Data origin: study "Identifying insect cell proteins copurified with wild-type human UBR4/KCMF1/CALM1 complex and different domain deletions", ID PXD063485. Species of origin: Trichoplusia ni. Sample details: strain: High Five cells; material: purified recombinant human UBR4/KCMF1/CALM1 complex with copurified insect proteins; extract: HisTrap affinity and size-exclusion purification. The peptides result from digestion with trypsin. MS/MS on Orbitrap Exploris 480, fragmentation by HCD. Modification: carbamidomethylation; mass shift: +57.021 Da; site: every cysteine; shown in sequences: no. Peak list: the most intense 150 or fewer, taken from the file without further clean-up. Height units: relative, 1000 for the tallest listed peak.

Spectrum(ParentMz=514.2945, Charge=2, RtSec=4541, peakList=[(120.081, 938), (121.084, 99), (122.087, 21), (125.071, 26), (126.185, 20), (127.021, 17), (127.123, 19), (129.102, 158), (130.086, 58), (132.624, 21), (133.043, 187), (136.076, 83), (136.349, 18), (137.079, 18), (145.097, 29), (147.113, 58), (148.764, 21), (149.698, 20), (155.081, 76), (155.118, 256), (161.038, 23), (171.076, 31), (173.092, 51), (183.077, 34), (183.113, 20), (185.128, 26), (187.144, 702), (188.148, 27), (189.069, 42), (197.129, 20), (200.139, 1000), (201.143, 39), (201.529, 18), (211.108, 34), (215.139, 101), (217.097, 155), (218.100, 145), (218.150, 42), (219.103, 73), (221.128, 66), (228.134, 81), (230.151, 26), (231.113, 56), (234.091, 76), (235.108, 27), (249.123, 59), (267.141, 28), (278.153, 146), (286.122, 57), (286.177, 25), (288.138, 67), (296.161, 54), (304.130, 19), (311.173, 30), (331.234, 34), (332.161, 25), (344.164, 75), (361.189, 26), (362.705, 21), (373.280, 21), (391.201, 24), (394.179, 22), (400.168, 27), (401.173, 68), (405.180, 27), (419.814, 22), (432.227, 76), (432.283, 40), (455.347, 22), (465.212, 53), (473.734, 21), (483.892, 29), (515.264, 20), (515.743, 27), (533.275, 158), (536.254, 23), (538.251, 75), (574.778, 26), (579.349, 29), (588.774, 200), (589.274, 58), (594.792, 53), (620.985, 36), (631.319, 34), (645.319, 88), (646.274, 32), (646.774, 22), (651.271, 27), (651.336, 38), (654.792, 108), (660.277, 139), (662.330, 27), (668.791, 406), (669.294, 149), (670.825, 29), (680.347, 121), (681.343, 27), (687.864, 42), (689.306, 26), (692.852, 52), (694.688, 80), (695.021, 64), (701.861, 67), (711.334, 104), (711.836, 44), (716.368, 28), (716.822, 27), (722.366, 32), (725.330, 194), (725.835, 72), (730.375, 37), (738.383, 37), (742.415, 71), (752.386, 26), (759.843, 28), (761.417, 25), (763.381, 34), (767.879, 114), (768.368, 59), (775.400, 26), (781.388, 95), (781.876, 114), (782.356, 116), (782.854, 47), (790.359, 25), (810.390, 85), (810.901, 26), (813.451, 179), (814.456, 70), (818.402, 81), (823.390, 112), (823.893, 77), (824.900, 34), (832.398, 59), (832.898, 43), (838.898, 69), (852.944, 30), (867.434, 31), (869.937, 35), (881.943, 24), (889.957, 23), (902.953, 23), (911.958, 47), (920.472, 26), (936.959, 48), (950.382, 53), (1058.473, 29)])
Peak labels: 200.139 [y2-18]; 120.081 [immonium F]; 187.144 [a2]; 813.451 [y7]; 129.102 [y1-18]; 215.139 [b2]; 121.084 [immonium F iso1]; 136.076 [immonium Y]; 742.415 [y6]; 814.456 [y7 iso1]; 147.113 [y1]; 130.086 [y1-17]; 218.150 [y2]; 432.283 [y4]; 201.143 [y2-18 iso1]; 331.234 [y3]; 579.349 [y5]; 188.148 [a2 iso1]; 286.177 [b3]; 122.087 [immonium F iso2]; 362.705 [y6-18(2+)]; 197.129 [b2-18]; 137.079 [immonium Y iso1]
Possible peptides: {"TIAYFTLAK": "99%"}
Modified residues: none
Cleavages seen: 7 of 8
Neutral mass: 1026.574 Da
Residues whose order the peaks leave open: T1-I2